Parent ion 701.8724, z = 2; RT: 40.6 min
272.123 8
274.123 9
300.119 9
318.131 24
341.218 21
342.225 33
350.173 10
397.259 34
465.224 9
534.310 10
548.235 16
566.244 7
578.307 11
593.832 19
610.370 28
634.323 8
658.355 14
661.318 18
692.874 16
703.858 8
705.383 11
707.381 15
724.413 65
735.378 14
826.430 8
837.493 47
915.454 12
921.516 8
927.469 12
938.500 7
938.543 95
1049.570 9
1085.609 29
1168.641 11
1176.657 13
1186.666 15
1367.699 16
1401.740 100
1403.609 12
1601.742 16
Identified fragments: [(397.259, "y(3) +HLK"), (610.370, "y(5) +NV"), (724.413, "y(6) +N"), (837.493, "y(7) +I"), (938.543, "y(8) +T"), (1085.609, "y(9) +F"), (1186.666, "y(10) +T"), (593.832, "y(10)++"), (658.355, "y(11)++ +E"), (318.131, "b(3) +SET"), (566.244, "b(5) +FT"), (707.381, "y(6)-NH3"), (921.516, "y(8)-NH3"), (534.310, "y(9)-H2O++"), (1168.641, "y(10)-H2O"), (300.119, "b(3)-H2O"), (548.235, "b(5)-H2O"), (661.318, "b(6)-H2O"), (692.874, "p-H2O++"), (350.173, "internal-TFT"), (465.224, "internal-NNVH")]
Candidate peptides:
1) SETFTINNVHLK	confident
Modified residues: none | Chemical formula: C62H99N17O20 | Calculated mass: 1401.7252 Da | Matched intensity: 60% | Neutral mass: 1401.730 Da

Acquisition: Species of origin: Adineta vaga. Conditions of this sample: material: whole animal soluble protein extract. Cleaved with trypsin. The peptides were measured on timsTOF Pro.